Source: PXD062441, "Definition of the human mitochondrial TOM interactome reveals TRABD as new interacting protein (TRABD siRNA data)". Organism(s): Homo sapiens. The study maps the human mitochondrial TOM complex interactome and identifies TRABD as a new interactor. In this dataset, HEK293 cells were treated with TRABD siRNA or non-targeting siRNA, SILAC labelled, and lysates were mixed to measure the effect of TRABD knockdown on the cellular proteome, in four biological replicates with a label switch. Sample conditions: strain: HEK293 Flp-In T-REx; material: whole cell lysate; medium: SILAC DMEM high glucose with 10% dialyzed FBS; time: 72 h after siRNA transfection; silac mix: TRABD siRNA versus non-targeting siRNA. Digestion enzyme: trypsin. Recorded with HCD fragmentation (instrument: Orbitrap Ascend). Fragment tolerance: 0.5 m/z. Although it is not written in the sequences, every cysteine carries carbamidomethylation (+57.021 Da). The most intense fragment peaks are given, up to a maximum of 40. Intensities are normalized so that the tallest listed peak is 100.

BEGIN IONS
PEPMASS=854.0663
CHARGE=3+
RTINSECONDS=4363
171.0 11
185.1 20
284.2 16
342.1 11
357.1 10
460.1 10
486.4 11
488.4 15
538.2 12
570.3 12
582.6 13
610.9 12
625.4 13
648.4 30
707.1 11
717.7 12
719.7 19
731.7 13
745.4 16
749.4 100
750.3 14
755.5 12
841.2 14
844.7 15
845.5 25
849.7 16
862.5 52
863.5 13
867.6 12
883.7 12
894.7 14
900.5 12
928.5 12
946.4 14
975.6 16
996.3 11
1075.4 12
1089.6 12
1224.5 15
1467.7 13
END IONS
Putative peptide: FPEELTQTFMSCNLITGMFQR(+10), 0.99
Mods: a heavy SILAC label on R21
Chemical formula: C106[13C]6H172N24[15N]4O34S3
Calculated mass: 2559.1836 Da
Mass error: -2.5 ppm
Intensity explained: 58%
Bonds covered: 11 of 20
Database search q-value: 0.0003
Protein's organism: Homo sapiens
Measured neutral mass: 2559.177 Da
Order not shown by the fragments: F1-Q7, G17-Q20
Annotation:
mz,ion
749.4,y6
862.5,y7
648.4,y5
845.5,b7
185.1,y1
975.6,y8
849.7,b14 2+ or y14-H2O 2+
1224.5,b10
488.4,y8 2+
841.2,b14-H2O 2+
946.4,b8
750.3,y6 iso1
863.5,y7 iso1
625.4,y10 2+
1467.7,y12
928.5,b8-H2O
1089.6,y9